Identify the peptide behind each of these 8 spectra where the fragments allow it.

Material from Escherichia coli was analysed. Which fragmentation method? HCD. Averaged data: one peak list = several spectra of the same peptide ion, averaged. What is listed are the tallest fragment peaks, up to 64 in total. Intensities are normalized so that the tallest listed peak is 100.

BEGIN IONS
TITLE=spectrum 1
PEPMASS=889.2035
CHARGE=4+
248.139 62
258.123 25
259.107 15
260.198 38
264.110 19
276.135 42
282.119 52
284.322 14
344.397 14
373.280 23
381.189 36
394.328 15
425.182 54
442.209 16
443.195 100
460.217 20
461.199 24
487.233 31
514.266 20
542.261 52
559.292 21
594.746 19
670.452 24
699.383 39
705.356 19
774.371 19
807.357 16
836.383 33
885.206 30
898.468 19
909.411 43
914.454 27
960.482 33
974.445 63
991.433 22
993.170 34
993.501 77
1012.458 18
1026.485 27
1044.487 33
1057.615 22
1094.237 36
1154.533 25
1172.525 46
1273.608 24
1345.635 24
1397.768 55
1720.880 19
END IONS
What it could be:
1) QFTTVVADSGDIESIRHYHPQDATTNPSLLLK | uncertain, 60%
Peaks accounted for:
- y27+++ 13C, 993.501
- a2, 248.139
- y13, 1397.768
- b2, 276.135
- y13++, 699.383
- y2, 260.198
- y27+++, 993.170
- b2-H2O, 258.123
- b4-NH3, 461.199
- b13-H2O, 1345.635
- y6, 670.452
- y3, 373.280
- y10, 1057.615
- b5-H2O, 559.292
- b4-H2O, 460.217
- b2-NH3, 259.107

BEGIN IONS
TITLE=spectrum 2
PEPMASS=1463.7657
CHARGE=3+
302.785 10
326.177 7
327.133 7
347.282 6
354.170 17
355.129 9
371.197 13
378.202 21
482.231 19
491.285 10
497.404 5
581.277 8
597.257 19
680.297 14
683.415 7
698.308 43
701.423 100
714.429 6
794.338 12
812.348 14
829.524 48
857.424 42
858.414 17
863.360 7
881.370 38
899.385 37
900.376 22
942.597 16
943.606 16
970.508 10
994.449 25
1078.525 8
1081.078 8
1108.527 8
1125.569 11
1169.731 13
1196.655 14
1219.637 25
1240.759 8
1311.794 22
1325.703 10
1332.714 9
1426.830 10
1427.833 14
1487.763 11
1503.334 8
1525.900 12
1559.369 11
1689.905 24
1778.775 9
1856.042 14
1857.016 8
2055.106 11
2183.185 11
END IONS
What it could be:
1) Q(pyro)LEQDTNSILFIDEIHTIIGAGAASGGQVDAAN(deam)LIKPLLSSGK | uncertain, 60%
2) Q(pyro)LEQDTNSILFIDEIHTIIGAGAASGGQ(deam)VDAANLIKPLLSSGK | outside chance, 25%
The fragments leave the site open.
Peaks accounted for (top candidate):
- y7, 701.423
- y8, 829.524
- b6, 698.308
- b8-H2O, 881.370
- b8, 899.385
- b9-H2O, 994.449
- b8 13C, 900.376
- y4, 378.202
- b5, 597.257
- b4, 482.231
- b3, 354.170
- y9 13C, 943.606
- y9, 942.597
- y19, 1856.042
- y14, 1427.833
- b6-H2O, 680.297
- y26-NH3++, 1196.655
- b7, 812.348
- int(LEQ), 371.197
- b7-H2O, 794.338
- y32++, 1559.369
- y22, 2055.106
- b10, 1125.569
- y24, 2183.185
- y5, 491.285
- y19 13C, 1857.016
- b10-NH3, 1108.527
- a3, 326.177
- y7-H2O, 683.415
- y14++, 714.429

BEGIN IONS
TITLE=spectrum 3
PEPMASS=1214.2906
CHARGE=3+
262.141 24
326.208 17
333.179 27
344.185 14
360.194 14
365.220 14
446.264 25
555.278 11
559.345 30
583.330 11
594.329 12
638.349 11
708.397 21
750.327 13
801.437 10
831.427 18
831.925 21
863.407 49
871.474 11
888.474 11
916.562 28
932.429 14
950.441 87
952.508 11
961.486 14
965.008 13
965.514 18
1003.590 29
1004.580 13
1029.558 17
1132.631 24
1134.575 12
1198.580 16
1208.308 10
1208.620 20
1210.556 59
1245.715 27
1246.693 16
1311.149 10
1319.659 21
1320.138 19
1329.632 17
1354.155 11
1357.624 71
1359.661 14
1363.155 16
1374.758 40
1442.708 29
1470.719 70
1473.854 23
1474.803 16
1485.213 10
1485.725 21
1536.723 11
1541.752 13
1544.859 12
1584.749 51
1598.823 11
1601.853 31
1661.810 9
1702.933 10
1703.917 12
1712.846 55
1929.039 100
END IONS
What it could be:
1) Q(pyro)FDRGYLSPYFINKPETGAVELESPFILLADK | secure, 99%
Peaks accounted for:
- y18, 1929.039
- b8, 950.441
- b11, 1357.624
- b12, 1470.719
- b10, 1210.556
- b14, 1712.846
- b13, 1584.749
- b7, 863.407
- y12, 1374.758
- y15, 1601.853
- y5, 559.345
- y9, 1003.590
- a12, 1442.708
- y8, 916.562
- y11, 1245.715
- y3, 333.179
- y4, 446.264
- y10, 1132.631
- y2, 262.141
- y13, 1473.854
- b23++, 1319.659
- b26++ 13C, 1485.725
- parent-NH3+++, 1208.620
- b23++ 13C, 1320.138
- y18++ 13C, 965.514
- a11, 1329.632
- b21++, 1198.580
- b24++, 1363.155
- b8-H2O, 932.429
- b16-NH3++, 961.486
- y9 13C, 1004.580
- y18++, 965.008
- b6, 750.327
- b27++, 1541.752
- y14, 1544.859
- y16 13C, 1703.917
- b24-H2O++, 1354.155
- int(PETGAV), 555.278
- b26++, 1485.213
- b23-NH3++, 1311.149
- y16, 1702.933
- parent-H2O+++, 1208.308
- y15++, 801.437

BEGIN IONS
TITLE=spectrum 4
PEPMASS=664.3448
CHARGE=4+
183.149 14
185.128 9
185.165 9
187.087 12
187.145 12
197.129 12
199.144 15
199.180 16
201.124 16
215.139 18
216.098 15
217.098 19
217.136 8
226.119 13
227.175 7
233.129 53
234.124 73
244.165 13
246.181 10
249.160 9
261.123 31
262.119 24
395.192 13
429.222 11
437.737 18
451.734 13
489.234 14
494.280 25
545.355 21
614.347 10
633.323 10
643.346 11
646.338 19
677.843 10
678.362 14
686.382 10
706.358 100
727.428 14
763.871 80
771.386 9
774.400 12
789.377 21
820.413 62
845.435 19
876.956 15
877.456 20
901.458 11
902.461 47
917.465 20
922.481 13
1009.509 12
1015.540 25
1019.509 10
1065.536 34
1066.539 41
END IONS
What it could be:
1) PYLDKGDIIIDGGNTFFQDTIRR | probable, 90%
Peaks accounted for:
- y12++, 706.358
- y13++, 763.871
- y14++, 820.413
- a2, 233.129
- b8, 902.461
- b2, 261.123
- b9, 1015.540
- y4, 545.355
- b7, 789.377
- y15++ 13C, 877.456
- int(TI), 215.139
- int(II-CO), 199.180
- int(NT), 216.098
- y15++, 876.956
- b4, 489.234
- b7++, 395.192
- b8++, 451.734
- int(TI-H2O), 197.129
- int(TI-CO), 187.145
- y5-NH3, 643.346
- y11++, 677.843
- int(II), 227.175

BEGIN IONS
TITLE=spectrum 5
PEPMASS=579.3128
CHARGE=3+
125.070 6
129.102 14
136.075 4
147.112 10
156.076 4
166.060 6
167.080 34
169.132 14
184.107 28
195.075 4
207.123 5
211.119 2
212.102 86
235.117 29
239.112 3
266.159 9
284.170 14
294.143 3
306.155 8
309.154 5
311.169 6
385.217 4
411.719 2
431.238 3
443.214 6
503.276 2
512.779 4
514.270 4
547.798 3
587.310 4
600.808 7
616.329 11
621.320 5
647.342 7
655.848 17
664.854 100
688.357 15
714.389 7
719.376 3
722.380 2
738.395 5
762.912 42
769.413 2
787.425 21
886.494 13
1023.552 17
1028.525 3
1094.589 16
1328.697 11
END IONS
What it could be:
1) PNPVPHAHVVTTTTHK | secure, 99%
Peaks accounted for:
- y12++, 664.854
- b2, 212.102
- y14++, 762.912
- int(PH), 235.117
- a2, 184.107
- y7, 787.425
- y12-H2O++, 655.848
- y9, 1023.552
- y10, 1094.589
- y6, 688.357
- y1-H2O, 129.102
- y2, 284.170
- y8, 886.494
- y11++, 616.329
- y12, 1328.697
- y1, 147.112
- y2-H2O, 266.159
- int(PHA), 306.155
- y13++, 714.389
- int(NPV), 311.169
- int(PHAH), 443.214
- b3, 309.154
- int(PH-CO), 207.123
- y3, 385.217
- b2-NH3, 195.075
- y5, 587.310
- int(PVPH), 431.238
- y10++, 547.798
- int(TH), 239.112
- y7-H2O, 769.413
- y9-H2O++, 503.276
- int(TH-CO), 211.119

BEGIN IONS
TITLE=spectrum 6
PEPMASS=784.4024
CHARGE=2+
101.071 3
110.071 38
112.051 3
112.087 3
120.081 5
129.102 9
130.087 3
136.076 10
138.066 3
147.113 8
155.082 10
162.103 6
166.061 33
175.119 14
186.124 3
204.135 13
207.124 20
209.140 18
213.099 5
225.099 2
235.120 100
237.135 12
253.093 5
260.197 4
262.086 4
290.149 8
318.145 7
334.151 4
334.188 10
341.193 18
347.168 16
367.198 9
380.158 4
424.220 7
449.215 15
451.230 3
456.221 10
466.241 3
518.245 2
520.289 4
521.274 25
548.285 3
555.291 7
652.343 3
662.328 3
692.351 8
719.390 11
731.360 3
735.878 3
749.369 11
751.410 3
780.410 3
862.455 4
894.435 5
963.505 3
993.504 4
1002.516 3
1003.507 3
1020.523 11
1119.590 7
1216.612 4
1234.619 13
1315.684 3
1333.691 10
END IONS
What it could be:
1) PHVN(deam)VGTIGHVDHGK | secure, 99%
Peaks accounted for:
- b2, 235.120
- immonium H, 110.071
- a2, 207.124
- int(HV-CO), 209.140
- y3, 341.193
- b4, 449.215
- y12, 1234.619
- y2, 204.135
- int(HV), 237.135
- y7, 749.369
- y10, 1020.523
- y4, 456.221
- b3, 334.188
- y13, 1333.691
- y1-H2O, 129.102
- y1, 147.113
- y6, 692.351
- y11, 1119.590
- y5, 555.291
- int(DH), 253.093
- y8, 862.455
- a5, 520.289
- y12-H2O, 1216.612
- b5, 548.285
- y1-NH3, 130.087
- y10-H2O, 1002.516
- y14++, 735.878
- y2-H2O, 186.124
- y13-H2O, 1315.684
- y10-H2O 13C, 1003.507
- int(HVN(deam)V), 451.230
- y9, 963.505
- y7-H2O, 731.360
- int(DH-CO), 225.099

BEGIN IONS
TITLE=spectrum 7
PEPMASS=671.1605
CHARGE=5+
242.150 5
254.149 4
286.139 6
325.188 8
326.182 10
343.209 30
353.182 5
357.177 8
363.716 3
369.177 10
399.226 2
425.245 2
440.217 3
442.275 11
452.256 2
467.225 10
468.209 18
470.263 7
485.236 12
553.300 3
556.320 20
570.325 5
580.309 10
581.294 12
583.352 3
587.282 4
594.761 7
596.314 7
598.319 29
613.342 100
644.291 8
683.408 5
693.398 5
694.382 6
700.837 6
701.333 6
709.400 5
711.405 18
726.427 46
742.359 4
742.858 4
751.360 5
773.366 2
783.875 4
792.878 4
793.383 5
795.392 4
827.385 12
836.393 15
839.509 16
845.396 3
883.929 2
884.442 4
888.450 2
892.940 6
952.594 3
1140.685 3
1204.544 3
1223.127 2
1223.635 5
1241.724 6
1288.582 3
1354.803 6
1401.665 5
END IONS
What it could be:
1) QAGIDLLPVGDFAWYDHVLTTSLLLGNVPAR | secure, 99%
Peaks accounted for:
- y6, 613.342
- y7, 726.427
- y3, 343.209
- b6, 598.319
- y5, 556.320
- b5-NH3, 468.209
- b7, 711.405
- y8, 839.509
- b5, 485.236
- b6-NH3, 581.294
- y4, 442.275
- b5-H2O, 467.225
- y3-NH3, 326.182
- b6-H2O, 580.309
- int(PVGD), 369.177
- int(AGID), 357.177
- y6-NH3, 596.314
- y13, 1354.803
- int(GID), 286.139
- y12, 1241.724
- b7-NH3, 694.382
- b4-NH3, 353.182
- b7-H2O, 693.398
- int(AGI), 242.150
- y22++ 13C, 1223.635
- a6, 570.325
- a7, 683.408
- int(PVGDFA), 587.282
- int(PVG), 254.149
- y7++, 363.716
- y9, 952.594
- y22++, 1223.127
- int(GIDL), 399.226

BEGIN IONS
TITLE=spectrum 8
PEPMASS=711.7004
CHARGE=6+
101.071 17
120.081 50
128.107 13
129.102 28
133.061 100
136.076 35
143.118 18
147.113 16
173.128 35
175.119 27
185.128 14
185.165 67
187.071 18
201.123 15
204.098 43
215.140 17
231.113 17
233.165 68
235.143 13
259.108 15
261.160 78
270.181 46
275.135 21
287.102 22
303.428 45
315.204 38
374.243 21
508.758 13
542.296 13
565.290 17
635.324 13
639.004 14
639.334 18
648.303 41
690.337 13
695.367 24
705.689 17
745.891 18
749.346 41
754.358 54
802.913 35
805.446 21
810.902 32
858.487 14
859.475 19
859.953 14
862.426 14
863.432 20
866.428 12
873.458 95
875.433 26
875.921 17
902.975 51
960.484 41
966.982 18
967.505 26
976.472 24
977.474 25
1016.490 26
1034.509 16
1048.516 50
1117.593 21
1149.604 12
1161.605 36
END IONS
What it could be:
1) Q(pyro)THQTPVIM(ox)LTARGSELDRVLGLELGADDYLPKPFNDR | uncertain, 60%
Peaks accounted for:
- y7, 873.458
- y13++, 754.358
- immonium F, 120.081
- int(VLG), 270.181
- y17++, 960.484
- y5, 648.303
- immonium Y, 136.076
- b15++, 810.902
- y1, 175.119
- b16++, 875.433
- b16++ 13C, 875.921
- immonium Q, 101.071
- y11++, 690.337
- b16-H2O++, 866.428
- y9, 1149.604